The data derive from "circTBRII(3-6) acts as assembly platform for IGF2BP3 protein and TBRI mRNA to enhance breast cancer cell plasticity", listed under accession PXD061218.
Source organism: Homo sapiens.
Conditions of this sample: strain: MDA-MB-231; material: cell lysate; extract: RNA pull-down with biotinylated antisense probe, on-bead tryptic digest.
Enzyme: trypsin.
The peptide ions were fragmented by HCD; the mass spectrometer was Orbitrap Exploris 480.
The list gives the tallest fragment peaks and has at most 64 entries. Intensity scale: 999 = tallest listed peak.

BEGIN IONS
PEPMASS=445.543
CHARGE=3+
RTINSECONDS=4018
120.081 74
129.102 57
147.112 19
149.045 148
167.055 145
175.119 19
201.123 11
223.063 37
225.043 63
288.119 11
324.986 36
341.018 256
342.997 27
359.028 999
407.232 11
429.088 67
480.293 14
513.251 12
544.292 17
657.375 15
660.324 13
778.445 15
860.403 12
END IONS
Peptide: M(ox)DLVEAFNHSR, 90%
Modified residues: oxidation on M1
Formula: C56H87N17O19S
Explained intensity: 6%
Source protein: Transcription termination factor 2 (TTF2, Q9UNY4)
Position in protein: 1049-1059
Species: Homo sapiens
Stretches of unproven order: M1-V4, E5-A6, N8-S10
Assigned peaks: 120.081 = immonium F | 175.119 = y1 | 513.251 = y4 | 660.324 = y5 | 860.403 = y7